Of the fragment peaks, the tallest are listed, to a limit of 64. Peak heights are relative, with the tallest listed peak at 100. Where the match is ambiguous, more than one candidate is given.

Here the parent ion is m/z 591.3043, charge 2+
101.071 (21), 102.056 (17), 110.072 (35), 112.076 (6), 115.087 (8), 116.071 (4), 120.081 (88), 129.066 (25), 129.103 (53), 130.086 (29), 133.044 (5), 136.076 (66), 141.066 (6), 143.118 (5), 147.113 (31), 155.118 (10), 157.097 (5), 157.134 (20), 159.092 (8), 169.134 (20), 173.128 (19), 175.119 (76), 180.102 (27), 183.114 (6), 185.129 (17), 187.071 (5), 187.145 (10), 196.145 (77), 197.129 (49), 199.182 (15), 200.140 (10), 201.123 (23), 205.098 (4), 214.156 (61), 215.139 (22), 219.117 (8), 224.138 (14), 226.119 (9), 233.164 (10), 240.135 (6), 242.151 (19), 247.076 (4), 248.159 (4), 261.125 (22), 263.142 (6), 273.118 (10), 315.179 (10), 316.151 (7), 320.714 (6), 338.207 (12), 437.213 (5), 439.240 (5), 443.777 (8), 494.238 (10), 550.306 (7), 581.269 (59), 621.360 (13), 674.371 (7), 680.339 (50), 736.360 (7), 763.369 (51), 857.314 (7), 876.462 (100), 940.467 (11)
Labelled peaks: 175.119 = y1+ | 437.213 = y3+ | 494.238 = y4+ | 581.269 = y5+ | 680.339 = y6+ | 940.467 = y8+ | 242.151 = b2+ | 273.118 = y2-NH3+ | 876.462 = y8-CH4SO+ | 224.138 = b2-H2O+ | 338.207 = b3-NH3+ | 101.071 = a1+ | 214.156 = a2+ | 120.081 = imm F
First choice: QILM(+15.99)VSGFDR
Confidence: 99%
Calculated mass: 1180.5910 Da | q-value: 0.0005 | Neutral mass: 1180.594 Da

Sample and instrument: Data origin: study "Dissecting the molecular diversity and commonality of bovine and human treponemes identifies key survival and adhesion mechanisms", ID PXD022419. The sample: material: cell pellet. Digestion enzyme: trypsin. The measurements were made on Q Exactive.